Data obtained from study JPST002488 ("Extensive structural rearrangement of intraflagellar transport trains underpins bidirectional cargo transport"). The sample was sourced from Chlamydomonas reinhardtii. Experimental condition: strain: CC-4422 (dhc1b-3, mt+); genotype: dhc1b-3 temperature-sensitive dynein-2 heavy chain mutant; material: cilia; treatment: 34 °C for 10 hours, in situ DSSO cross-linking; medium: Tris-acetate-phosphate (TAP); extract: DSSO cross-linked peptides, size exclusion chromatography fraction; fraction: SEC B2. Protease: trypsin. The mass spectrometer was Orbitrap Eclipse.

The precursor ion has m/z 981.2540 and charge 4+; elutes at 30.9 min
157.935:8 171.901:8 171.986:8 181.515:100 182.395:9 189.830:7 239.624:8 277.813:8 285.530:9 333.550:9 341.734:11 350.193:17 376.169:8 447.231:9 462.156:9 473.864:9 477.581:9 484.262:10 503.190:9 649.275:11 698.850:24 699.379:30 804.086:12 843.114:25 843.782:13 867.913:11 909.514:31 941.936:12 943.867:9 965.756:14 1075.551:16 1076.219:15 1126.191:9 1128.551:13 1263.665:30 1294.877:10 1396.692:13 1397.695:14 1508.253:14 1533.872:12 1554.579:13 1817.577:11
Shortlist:
1) TLDDRDLKVPISDIM[Oxidation]RPGSSLTVPGEGM[Oxidation]PLPATPSAR, 60%
Neutral mass: 3920.987 Da
Fragment annotation: 699.38 -> y7; 350.19 -> y7 2+; 909.51 -> y9 +PL; 1396.69 -> y14; 698.85 -> y14 2+; 1263.67 -> b23 2+; 1397.70 -> y14 13C